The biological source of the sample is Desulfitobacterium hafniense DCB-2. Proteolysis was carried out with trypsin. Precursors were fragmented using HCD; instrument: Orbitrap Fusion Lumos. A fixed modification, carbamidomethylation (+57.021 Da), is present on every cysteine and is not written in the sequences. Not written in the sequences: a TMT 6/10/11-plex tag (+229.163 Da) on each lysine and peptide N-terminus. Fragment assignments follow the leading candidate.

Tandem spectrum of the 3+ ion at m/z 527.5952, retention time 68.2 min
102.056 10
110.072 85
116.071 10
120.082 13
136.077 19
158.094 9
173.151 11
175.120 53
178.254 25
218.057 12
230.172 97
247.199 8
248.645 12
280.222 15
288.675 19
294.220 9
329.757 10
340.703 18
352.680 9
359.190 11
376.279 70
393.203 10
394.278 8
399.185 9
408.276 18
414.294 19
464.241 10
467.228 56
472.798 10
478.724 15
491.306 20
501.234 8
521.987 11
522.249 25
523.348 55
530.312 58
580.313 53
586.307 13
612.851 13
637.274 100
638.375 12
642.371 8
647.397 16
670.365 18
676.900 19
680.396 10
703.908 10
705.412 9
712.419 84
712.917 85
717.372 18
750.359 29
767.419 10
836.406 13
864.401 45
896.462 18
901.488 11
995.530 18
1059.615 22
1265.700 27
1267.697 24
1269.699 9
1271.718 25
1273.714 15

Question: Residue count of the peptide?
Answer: Residue count: 10.

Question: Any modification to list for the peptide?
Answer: Yes (dioxidation on M1).

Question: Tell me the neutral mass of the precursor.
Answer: 1579.764 Da. Working: subtract the proton mass 1.00728 from the m/z, then multiply by 3.

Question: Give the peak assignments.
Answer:
175.120 y1
467.228 y3
580.313 y4
717.372 y5
359.190 y5 2+
393.203 b1
522.249 b2
637.274 b3
750.359 b4
864.401 b5
501.234 b6 2+
158.094 y1-NH3
464.241 y7-NH3 2+
836.406 a5
102.056 E immonium
110.072 H immonium
136.077 Y immonium
230.172 cleaved tag

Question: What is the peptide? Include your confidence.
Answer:
1. M(diox)EDLNHLYER	good, 90%

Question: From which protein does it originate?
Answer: LUD domain-containing protein (Dhaf_3084, B8G046), residues 1 to 10.

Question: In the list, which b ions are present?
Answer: b1, b2, b3, b4, b5 and b6.